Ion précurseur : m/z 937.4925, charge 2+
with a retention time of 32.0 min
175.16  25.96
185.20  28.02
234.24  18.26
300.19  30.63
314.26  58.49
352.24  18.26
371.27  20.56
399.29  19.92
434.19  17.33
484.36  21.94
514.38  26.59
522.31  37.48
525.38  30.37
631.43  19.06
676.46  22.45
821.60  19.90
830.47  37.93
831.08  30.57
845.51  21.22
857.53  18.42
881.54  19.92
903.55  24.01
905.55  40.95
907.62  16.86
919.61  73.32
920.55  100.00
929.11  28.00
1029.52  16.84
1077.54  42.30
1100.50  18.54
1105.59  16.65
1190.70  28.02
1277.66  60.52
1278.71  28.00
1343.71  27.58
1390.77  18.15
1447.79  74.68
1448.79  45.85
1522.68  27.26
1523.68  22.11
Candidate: LAEIGLSLSQEEEKAKE
Chance of being right: 0.90
Close rivals: none found
Mods: none
Molecular formula: C80H136N20O31
Precursor mass error: +1.3 ppm
Bond coverage: 7 of 16
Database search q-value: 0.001
Neutral mass: 1872.970 Da
Residues the ladder does not order: L1-A2, S9-E17
Fragment ions: {"b2": 185.20, "b3": 314.26, "a4": 399.29, "b5": 484.36, "y15++ or y7-NH3": 845.51, "y9": 1077.54, "y10": 1190.70, "y11": 1277.66, "y11 isotope": 1278.71, "y12": 1390.77, "y13": 1447.79, "y13 isotope": 1448.79}

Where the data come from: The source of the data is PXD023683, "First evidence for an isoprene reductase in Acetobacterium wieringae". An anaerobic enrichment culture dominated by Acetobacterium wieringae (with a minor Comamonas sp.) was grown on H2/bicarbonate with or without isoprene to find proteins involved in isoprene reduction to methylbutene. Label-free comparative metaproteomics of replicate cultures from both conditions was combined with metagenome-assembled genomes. Sample conditions: organism: enrichment culture (Acetobacterium wieringae and Comamonas sp.); material: cells; medium: H2/bicarbonate minimal medium; treatment: no isoprene; time: 10 days. Digested with trypsin. Instrument = Orbitrap Fusion Lumos; fragmentation = HCD. Fragment tolerance: 0.5 m/z.